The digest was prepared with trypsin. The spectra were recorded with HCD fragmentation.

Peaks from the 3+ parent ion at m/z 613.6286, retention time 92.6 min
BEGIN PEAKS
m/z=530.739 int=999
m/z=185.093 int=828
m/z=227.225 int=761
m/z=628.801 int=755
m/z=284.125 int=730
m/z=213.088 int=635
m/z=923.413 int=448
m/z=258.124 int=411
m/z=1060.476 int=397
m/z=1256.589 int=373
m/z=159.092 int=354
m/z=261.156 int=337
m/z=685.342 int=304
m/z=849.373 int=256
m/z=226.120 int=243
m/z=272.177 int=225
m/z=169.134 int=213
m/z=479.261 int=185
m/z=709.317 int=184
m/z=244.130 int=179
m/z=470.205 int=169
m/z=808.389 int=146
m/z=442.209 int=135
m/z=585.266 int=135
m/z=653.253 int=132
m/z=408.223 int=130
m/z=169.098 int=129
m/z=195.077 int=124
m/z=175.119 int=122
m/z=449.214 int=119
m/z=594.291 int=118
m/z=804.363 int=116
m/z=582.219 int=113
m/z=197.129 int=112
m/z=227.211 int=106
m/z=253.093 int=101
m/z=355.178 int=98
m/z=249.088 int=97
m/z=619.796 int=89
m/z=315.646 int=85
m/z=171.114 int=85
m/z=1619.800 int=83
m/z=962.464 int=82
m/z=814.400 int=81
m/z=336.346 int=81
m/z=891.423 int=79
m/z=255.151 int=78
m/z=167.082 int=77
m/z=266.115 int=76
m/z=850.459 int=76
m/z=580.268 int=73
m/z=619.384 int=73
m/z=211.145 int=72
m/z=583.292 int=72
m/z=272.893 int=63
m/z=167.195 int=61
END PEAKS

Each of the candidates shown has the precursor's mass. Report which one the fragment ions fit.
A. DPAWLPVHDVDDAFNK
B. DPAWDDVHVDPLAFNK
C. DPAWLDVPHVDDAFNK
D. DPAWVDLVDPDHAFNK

DPAWLPVHDVDDAFNK, option A.

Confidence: 99%
Matched peaks:
* 261.156 = y2
* 408.223 = y3
* 479.261 = y4
* 594.291 = y5
* 709.317 = y6
* 808.389 = y7
* 923.413 = y8
* 1060.476 = y9
* 530.739 = y9^2
* 580.268 = y10^2
* 1256.589 = y11
* 628.801 = y11^2
* 685.342 = y12^2
* 213.088 = b2
* 284.125 = b3
* 470.205 = b4
* 583.292 = b5
* 244.130 = y2-NH3
* 619.796 = y11-H2O^2
* 195.077 = b2-H2O
* 266.115 = b3-H2O
* 185.093 = a2
* 442.209 = a4
* 169.098 = PA internal
* 169.134 = PV-CO internal
* 197.129 = PV internal
* 211.145 = LP internal
* 253.093 = HD internal
* 258.124 = AW internal
* 355.178 = PAW internal
* 449.214 = PVHD internal
* 159.092 = imm(W)